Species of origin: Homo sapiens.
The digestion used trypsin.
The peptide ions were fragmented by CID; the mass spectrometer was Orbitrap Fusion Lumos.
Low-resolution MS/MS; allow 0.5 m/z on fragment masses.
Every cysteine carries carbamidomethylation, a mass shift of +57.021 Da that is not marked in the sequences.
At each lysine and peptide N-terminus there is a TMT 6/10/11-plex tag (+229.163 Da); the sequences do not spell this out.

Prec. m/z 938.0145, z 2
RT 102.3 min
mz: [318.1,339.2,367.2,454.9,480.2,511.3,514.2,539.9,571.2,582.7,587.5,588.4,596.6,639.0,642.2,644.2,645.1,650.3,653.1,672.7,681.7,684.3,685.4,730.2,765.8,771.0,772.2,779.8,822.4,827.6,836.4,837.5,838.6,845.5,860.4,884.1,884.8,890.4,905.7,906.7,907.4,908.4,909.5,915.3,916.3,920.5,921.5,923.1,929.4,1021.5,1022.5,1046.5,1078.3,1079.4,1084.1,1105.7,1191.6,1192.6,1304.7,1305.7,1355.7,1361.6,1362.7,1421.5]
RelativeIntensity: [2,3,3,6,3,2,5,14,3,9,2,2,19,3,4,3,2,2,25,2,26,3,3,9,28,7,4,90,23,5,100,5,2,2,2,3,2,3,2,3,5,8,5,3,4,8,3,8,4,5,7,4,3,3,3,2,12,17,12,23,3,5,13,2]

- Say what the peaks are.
  y2 318.1 | y4 514.2 | y5 571.2 | y6 684.3 | y12 1362.7 | b4 642.2 | b6 908.4 | b7 1021.5 | b8(2+) 539.9 | b9 1191.6 | b9(2+) 596.6 | b10 1304.7 | b10(2+) 653.1 | b11 1361.6 | b12(2+) 730.2 | b13(2+) 779.8 | b14(2+) 836.4 | b2-NH3 367.2 | b6-H2O 890.4 | y12(2+) or b11(2+) 681.7 | b6 M+1 909.5

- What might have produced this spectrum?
  #1 GPEEEHLGILGPVIW, confident, 99%

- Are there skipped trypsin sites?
  The peptide contains none.

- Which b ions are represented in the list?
  b4, b6, b7, b8, b9, b10, b11, b12, b13 and b14.

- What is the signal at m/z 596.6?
  m/z 596.6 is labelled b9(2+), which refers to the first 9 residues (GPEEEHLGI), charge 2+.